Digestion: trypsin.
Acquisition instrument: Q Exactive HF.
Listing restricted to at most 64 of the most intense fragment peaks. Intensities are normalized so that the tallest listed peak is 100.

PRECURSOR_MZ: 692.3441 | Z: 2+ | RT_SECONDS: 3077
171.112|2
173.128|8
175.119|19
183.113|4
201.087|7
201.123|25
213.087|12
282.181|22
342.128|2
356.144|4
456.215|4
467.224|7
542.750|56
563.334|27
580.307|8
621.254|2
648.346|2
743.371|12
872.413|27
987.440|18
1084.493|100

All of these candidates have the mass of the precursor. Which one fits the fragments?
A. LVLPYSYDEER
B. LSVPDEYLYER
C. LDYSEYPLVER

B, which is LSVPDEYLYER.

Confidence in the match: 0.99
Peak identities: y1 at 175.119 | y3 at 467.224 | y4 at 580.307 | y5 at 743.371 | y6 at 872.413 | y7 at 987.440 | y8 at 1084.493 | y8^2 at 542.750 | b2 at 201.123 | b2-18 at 183.113 | b3-18 at 282.181 | a2 at 173.128 | PD internal at 213.087 | PDE internal at 342.128